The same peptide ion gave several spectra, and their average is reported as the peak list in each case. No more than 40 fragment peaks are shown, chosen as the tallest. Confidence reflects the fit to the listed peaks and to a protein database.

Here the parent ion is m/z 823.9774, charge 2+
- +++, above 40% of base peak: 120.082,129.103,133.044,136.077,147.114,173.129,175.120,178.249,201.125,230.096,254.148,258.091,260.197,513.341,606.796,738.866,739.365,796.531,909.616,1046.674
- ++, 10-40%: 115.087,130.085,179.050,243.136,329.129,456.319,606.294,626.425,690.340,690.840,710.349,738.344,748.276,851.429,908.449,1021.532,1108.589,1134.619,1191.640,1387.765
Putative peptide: LSAEEAHLGILGPVIK, very high
Mods: none | Formula: C75H127N19O22 | Monoisotopic mass: 1645.9403 Da | Intensity explained: 50% | Protein match: Ferroxidase HEPHL1 (HEPHL1, Q6MZM0) | Organism: Homo sapiens | Residues the ladder does not order: L1-S2, A3-A6, P13-V14
Interpreted peaks:
129.103: y1-H2O
130.085: y1-NH3
147.114: y1
173.129: a2
201.125: b2
254.148: b3-H2O
260.197: y2
456.319: y4
513.341: y5
626.425: y6
710.349: a7
738.344: b7
796.531: y8
851.429: b8
908.449: b9
909.616: y9
1021.532: b10
1046.674: y10
1134.619: b11
1191.640: b12
1387.765: b14

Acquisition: Taxonomy: Homo sapiens. The method of fragmentation was HCD.